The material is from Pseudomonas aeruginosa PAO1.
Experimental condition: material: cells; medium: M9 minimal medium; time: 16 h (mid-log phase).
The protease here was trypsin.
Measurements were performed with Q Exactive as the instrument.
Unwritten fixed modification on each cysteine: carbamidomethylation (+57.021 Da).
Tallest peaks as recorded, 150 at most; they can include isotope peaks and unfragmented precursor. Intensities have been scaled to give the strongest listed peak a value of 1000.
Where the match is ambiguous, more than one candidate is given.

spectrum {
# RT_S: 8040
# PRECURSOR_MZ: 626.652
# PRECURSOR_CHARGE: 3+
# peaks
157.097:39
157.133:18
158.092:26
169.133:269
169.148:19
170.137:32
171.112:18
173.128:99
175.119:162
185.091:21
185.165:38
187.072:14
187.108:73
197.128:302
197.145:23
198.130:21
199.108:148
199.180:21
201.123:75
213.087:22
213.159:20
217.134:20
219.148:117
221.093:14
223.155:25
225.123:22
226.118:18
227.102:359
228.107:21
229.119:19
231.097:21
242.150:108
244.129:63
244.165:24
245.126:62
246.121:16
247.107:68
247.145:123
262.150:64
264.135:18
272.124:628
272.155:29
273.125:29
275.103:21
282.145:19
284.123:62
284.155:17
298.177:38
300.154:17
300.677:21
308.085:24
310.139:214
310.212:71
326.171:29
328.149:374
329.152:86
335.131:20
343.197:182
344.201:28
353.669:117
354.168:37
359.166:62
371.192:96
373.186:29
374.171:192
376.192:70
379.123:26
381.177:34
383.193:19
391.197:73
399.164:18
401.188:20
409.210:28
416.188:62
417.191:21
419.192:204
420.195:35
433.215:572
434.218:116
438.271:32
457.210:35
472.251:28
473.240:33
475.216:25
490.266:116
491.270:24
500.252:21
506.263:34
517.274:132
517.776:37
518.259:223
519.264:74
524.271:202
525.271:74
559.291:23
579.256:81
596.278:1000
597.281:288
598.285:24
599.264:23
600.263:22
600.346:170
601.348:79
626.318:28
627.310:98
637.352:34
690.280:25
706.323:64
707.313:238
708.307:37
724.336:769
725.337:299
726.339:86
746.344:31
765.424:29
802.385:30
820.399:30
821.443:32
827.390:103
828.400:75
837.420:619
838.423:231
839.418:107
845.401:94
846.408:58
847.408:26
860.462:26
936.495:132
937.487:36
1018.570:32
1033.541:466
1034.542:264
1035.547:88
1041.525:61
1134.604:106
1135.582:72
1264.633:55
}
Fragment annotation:
mz,ion
157.10,b2
158.09,y1-NH3
169.13,int PV-CO
170.14,int PV-CO 13C
171.11,int TP-CO
175.12,y1
185.17,int VI-CO
197.13,int PV
198.13,int PV 13C
199.11,int TP
213.09,int ET-H2O
213.16,int VI
219.15,int VF-CO
221.09,int YG
227.10,int PE
228.11,int PE 13C
231.10,int ET
242.15,int IQ
244.13,a3
245.13,y2-NH3
247.15,int VF
262.15,y2
272.12,b3
273.13,b3 13C
298.18,int TPV
310.14,int PET-H2O
310.21,int PVI
328.15,int PET
329.15,int PET 13C
343.20,a4
344.20,a4 13C
353.67,y6-H2O²⁺
354.17,y6-H2O²⁺ 13C
359.17,y3-NH3
371.19,b4
374.17,int FPE
376.19,y3
416.19,y4-NH3
417.19,y4-NH3 13C
419.19,int GDVF
420.20,int GDVF 13C
433.22,y4
434.22,y4 13C
438.27,int PVIQ
473.24,int VFPE
475.22,int FPET
490.27,a5
491.27,a5 13C
500.25,b5-H2O
517.27,y9²⁺
517.78,y9²⁺ 13C
518.26,b5
519.26,b5 13C
524.27,int PETPV
525.27,int PETPV 13C
579.26,y5-NH3
596.28,y5
597.28,y5 13C
598.29,y5 13C2
637.35,int PETPVI
706.32,y6-H2O
707.31,y6-NH3
724.34,y6
725.34,y6 13C
726.34,y6 13C2
820.40,y7-NH3
827.39,b8-H2O
828.40,b8-H2O 13C
837.42,y7
838.42,y7 13C
845.40,b8
846.41,b8 13C
847.41,b8 13C2
936.50,y8
1033.54,y9
1034.54,y9 13C
1035.55,y9 13C2
1041.53,b10
Possible identities:
#1 VGDVFPETPVIQYGNSR: 0.99
Explained intensity: 83%; Cleavages seen: 13 of 16; Source protein: Tyrosine porin OpdT (opdT, Q9I0X7); Position in protein: 149-165